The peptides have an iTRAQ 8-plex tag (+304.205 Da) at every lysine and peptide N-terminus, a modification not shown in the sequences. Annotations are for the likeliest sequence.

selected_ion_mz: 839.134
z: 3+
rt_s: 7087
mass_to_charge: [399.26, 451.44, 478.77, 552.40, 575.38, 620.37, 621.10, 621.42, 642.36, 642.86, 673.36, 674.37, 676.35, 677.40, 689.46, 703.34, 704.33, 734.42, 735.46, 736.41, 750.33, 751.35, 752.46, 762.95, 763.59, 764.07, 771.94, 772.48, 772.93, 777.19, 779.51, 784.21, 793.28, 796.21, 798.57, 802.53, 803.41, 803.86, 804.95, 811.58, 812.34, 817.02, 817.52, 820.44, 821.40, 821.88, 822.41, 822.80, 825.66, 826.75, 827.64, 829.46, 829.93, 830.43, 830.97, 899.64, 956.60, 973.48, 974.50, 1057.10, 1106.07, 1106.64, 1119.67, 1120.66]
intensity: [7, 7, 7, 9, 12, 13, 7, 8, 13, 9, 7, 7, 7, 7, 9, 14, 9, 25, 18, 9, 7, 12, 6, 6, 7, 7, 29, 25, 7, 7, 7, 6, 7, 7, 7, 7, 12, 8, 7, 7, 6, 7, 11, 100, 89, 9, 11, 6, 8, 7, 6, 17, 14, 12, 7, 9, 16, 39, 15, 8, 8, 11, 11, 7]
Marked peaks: 451.44 = y1+; 478.77 = y6++; 552.40 = y2+; 575.38 = b3+; 642.36 = b9++; 689.46 = y3+; 802.53 = y4+; 820.44 = y12-H2O++; 829.46 = y12++; 899.64 = y5+; 956.60 = y6+; 973.48 = b6+; 974.50 = b6+ iso1; 1119.67 = y7+; 1120.66 = y7+ iso1
Match: VGNPWDPNVLYGPLHTK
Reliability: almost certain
Other possibilities: none close
Modifications: only the fixed ones | Chemical formula: C103[13C]14H179N29[15N]2O30 | Theoretical neutral mass: 2514.3845 Da | Share of listed intensity explained: 34% | Cleavages seen: 11 of 16 | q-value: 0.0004 | From protein: Alpha-aminoadipic semialdehyde dehydrogenase (ALDH7A1, P49419) | Protein positions: 359-375 | Taxon: Homo sapiens | Neutral mass: 2514.380 Da

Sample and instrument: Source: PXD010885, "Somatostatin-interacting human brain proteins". Material from Homo sapiens was analysed. Peptides were generated by digestion with trypsin. Instrument used: Orbitrap Fusion ETD. Fragmentation used: CID. Low-resolution MS/MS; allow 0.5 m/z on fragment masses.